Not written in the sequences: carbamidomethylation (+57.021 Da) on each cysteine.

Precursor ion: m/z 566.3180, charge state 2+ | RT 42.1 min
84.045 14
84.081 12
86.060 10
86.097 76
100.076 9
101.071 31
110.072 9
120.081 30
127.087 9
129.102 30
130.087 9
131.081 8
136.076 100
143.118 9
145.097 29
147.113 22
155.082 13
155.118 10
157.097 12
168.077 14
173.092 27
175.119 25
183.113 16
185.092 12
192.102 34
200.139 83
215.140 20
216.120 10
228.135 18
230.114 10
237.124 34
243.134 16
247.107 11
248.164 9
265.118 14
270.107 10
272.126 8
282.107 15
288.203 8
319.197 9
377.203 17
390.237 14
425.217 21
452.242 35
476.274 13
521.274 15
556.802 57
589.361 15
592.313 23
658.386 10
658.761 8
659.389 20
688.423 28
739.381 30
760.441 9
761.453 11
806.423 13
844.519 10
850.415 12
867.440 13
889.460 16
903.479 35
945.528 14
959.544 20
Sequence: ATN[+0.9840]GVVIVTEK, 99%
Mods: deamidation on N3; Cleavages seen: 7 of 10; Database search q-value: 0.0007; From protein: Proteasome alpha-type subunits domain-containing protein (Esi_0363_0007, D7FZD1); Position in protein: 40-50; Organism: Ectocarpus siliculosus; Precursor neutral mass: 1130.621 Da; Residues the ladder does not order: A1-T2, G4-V5, T9-E10
Fragment assignments: y1 147.113; y3 377.203; y4 476.274; y5 589.361; y6 688.423; y8 844.519; y9 959.544; b2 173.092; y1-18 129.102; y1-17 130.087; b2-18 155.082; b3-18 270.107; a2 145.097; internal N[+0.9840]GV 272.126; immonium E-18 84.045; immonium K-17 84.081; immonium L/I 86.097

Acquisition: Organism of origin: Ectocarpus siliculosus. Experimental condition: strain: Ec32; material: histones from isolated nuclei; extract: acid-extracted histones, SDS-PAGE gel band, protease digest. Digestion of the proteins employed trypsin. Measured on Q Exactive HF-X (HCD).